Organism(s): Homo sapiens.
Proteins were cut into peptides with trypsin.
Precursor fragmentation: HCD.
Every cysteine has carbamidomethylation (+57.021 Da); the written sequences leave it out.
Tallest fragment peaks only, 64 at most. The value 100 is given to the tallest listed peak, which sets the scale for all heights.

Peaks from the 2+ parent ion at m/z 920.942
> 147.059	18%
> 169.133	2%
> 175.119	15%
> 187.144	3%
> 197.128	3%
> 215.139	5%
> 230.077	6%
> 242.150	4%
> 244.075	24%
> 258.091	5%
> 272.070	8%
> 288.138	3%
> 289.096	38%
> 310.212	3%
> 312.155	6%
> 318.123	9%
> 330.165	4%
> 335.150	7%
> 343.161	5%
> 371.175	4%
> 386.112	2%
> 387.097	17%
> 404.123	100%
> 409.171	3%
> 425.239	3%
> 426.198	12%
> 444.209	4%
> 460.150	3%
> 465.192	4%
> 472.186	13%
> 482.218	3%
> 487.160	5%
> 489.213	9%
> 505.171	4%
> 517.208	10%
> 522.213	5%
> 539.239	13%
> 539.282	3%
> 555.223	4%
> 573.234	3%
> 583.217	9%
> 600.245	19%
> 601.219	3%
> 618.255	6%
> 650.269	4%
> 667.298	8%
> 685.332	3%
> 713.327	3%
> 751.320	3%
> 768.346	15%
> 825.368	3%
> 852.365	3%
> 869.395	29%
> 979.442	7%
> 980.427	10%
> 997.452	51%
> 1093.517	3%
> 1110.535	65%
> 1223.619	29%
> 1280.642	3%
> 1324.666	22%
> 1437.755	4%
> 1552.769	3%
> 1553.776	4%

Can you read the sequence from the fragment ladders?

Precursor m/z = 920.942, charge = 2+, neutral mass = 1839.869 Da.

For the y series, read from the C-terminus and start from water plus a proton (19.018):
y1 175.119: +156.101 = R
y2 335.150: +160.031 = C(+57.02)
y3 482.218: +147.068 = F
y4 539.239: +57.021 = G
y5 667.298: +128.059 = Q
y6 768.346: +101.048 = T
y7 869.395: +101.049 = T
y8 997.452: +128.057 = Q
y9 1110.535: +113.083 = L/I
y10 1223.619: +113.084 = L/I
y11 1324.666: +101.047 = T
y12 1437.755: +113.089 = L/I
y13 1552.769: +115.014 = D
Subtracting the last y ion from MH+: 288.11 = a gap that may be C(+57.02) + K, or C(+57.02) + Q (this step gives no order)

b series, reading in from the N-terminus, initial value a proton (1.007):
b2 289.096: +288.089 = a gap that may be C(+57.02) + Q (this step gives no order)
b3 404.123: +115.027 = D
b4 517.208: +113.085 = L/I
b5 618.255: +101.047 = T

That gives [288.089 Da]DLTLLQTTQGFCR; these steps do not settle the rest. I and L are not distinguished.

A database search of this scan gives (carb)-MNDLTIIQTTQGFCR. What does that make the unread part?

Gap 288.089 -> (carb)-MN (288.089)
Its calculated mass is 1839.861 Da, and the precursor gives 1839.869.

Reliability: high
Explained peaks: 175.119: y(1), 335.150: y(2), 482.218: y(3), 539.239: y(4), 667.298: y(5), 768.346: y(6), 869.395: y(7), 997.452: y(8), 1110.535: y(9), 1223.619: y(10), 1324.666: y(11), 1437.755: y(12), 1552.769: y(13), 289.096: b(2), 404.123: b(3), 517.208: b(4), 618.255: b(5), 318.123: y(2)-NH3, 465.192: y(3)-NH3, 522.213: y(4)-NH3, 650.269: y(5)-NH3, 751.320: y(6)-NH3, 852.365: y(7)-NH3, 426.198: y(7)-H2O^2, 979.442: y(8)-H2O, 980.427: y(8)-NH3, 1093.517: y(9)-NH3, 272.070: b(2)-NH3, 386.112: b(3)-H2O, 387.097: b(3)-NH3, 600.245: b(5)-H2O, 713.327: b(6)-H2O, 147.059: a(1), 489.213: a(4), 187.144: internal LT-CO, 197.128: internal LT-H2O, 215.139: internal LT, 230.077: internal ND, 242.150: internal IQ, 312.155: internal DLT-H2O, 330.165: internal DLT, 343.161: internal NDL, 444.209: internal NDLT, 1553.776: y(13) M+1